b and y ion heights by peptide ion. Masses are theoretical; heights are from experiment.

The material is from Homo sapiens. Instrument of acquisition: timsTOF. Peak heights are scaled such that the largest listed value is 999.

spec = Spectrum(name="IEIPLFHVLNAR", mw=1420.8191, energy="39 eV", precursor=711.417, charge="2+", mz=[356.218, 473.283, 572.352, 709.410, 856.479, 1066.616, 1179.700], intensity=[114, 420, 590, 307, 238, 999, 556], ann=["b3+", "y4+", "y5+", "y6+", "y7+", "y9+", "y10+"])

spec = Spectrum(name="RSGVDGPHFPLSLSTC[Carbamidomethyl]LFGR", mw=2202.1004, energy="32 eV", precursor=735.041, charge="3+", mz=[403.699, 477.233, 515.257, 525.759, 572.279, 682.359, 753.371, 767.895, 806.390, 816.422, 840.403, 844.932, 953.459, 1040.519, 1250.656, 1397.725], intensity=[598, 802, 720, 700, 836, 408, 999, 863, 517, 251, 292, 75, 584, 455, 374, 68], ann=["b8++", "b9++", "b5+", "b10++", "b6+", "b13++", "y6+", "y13++", "b8+", "y14++", "y7+", "y15++", "b9+", "y9+", "y11+", "y12+"])

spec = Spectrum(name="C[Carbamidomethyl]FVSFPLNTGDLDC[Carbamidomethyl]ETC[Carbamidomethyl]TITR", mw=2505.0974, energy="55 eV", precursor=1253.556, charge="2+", mz=[389.251, 407.175, 494.207, 641.275, 650.329, 751.377, 880.419, 1155.477, 1268.561, 1440.609], intensity=[98, 999, 529, 353, 685, 930, 353, 245, 401, 98], ann=["y3+", "b3+", "b4+", "b5+", "y5+", "y6+", "y7+", "y9+", "y10+", "y12+"])

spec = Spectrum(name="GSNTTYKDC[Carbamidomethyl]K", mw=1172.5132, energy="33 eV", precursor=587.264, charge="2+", mz=[307.143, 422.170, 550.265, 713.329, 814.376, 867.384, 915.424], intensity=[342, 855, 999, 841, 894, 723, 618], ann=["y2+", "y3+", "y4+", "y5+", "y6+", "b8+", "y7+"])

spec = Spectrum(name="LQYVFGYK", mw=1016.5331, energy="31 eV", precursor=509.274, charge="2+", mz=[310.176, 367.198, 405.213, 504.282, 514.266, 613.334, 708.372, 776.398, 904.456], intensity=[906, 999, 83, 851, 638, 611, 389, 684, 361], ann=["y2+", "y3+", "b3+", "b4+", "y4+", "y5+", "b6+", "y6+", "y7+"])

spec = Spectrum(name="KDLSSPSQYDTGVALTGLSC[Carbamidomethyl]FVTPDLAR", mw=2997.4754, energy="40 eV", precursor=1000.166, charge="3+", mz=[359.240, 444.245, 531.277, 571.320, 611.783, 640.294, 668.340, 672.367, 689.828, 718.864, 725.346, 771.436, 775.406, 781.888, 832.412, 843.421, 860.923, 917.465, 918.504, 960.981, 1078.535, 1078.538, 1114.531, 1121.511, 1142.568, 1164.065, 1165.567, 1214.589, 1279.580, 1335.673, 1378.649, 1436.720], intensity=[78, 851, 788, 390, 234, 648, 367, 937, 531, 593, 734, 546, 437, 617, 507, 460, 905, 999, 320, 453, 70, 265, 219, 531, 390, 226, 773, 390, 351, 242, 593, 336], ann=["y3+", "b4+", "b5+", "y5+", "b11++", "b12++", "y12++", "y6+", "b13++", "y13++", "b14++", "y7+", "y14++", "b15++", "b16++", "b8+", "b17++", "b18++", "y8+", "b19++", "y9+", "y20++", "b21++", "b10+", "y21++", "b22++", "y10+", "b23++", "b12+", "y12+", "b13+", "y13+"])

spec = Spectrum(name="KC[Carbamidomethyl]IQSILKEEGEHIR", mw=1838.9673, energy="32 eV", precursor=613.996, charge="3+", mz=[425.262, 435.209, 530.276, 550.810, 554.305, 555.799, 611.326, 615.332, 617.308, 655.857, 719.886, 730.392, 740.369, 776.428, 843.476, 856.443, 869.411, 997.506, 1100.613, 1110.590, 1310.706], intensity=[270, 397, 356, 336, 233, 274, 418, 999, 516, 197, 192, 315, 426, 516, 262, 250, 446, 385, 147, 250, 41], ann=["y3+", "y7++", "b4+", "b9++", "y4+", "y9++", "y5+", "b10++", "b5+", "y11++", "y12++", "b6+", "y6+", "y13++", "b7+", "y14++", "y7+", "y8+", "b9+", "y9+", "y11+"])

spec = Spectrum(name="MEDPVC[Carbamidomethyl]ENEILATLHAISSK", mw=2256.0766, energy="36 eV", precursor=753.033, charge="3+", mz=[261.090, 321.177, 376.117, 428.748, 434.261, 464.267, 473.170, 505.298, 520.809, 641.872, 642.357, 698.893, 732.269, 755.441, 763.415, 843.430, 856.489, 892.964, 927.526, 941.491, 975.355, 999.004, 1040.610, 1063.525, 1104.397, 1153.694, 1282.737], intensity=[177, 403, 274, 634, 161, 403, 338, 392, 381, 328, 746, 333, 317, 263, 274, 575, 489, 317, 403, 999, 279, 349, 311, 500, 54, 354, 124], ann=["b2+", "y3+", "b3+", "y8++", "y4+", "y9++", "b4+", "y5+", "y10++", "y12++", "y6+", "y13++", "b6+", "y7+", "y14++", "y15++", "y8+", "y16++", "y9+", "y17++", "b8+", "y18++", "y10+", "y19++", "b9+", "y11+", "y12+"])